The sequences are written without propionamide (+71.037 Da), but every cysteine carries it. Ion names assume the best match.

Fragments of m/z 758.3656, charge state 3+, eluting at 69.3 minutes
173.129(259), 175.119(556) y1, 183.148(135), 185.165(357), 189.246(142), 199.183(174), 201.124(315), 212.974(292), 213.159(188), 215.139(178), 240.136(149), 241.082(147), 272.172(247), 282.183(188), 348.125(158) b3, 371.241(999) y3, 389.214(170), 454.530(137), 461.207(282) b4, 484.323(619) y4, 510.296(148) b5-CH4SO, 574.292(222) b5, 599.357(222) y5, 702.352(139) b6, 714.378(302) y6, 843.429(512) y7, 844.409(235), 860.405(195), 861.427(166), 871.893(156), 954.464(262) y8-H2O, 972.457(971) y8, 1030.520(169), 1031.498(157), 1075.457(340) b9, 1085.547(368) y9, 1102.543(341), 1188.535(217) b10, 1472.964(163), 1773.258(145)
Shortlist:
1. AM[Oxidation]ELLQEEDLIEEDDIPVR (0.99)
Modified residues: oxidation on M2 | Formula: C96H157N23O38S | Bonds covered: 13 of 18 | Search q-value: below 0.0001 | Precursor neutral mass: 2272.075 Da | Stretches of unproven order: A1-E3, E7-D9, P17-V18

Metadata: Organism of origin: Bos taurus. The sample: strain: German Holstein; material: kidney cortex and medulla; medium: total mixed ration, 15% crude protein. The protein sample was treated with trypsin for digestion. Spectra were acquired on Q Exactive HF.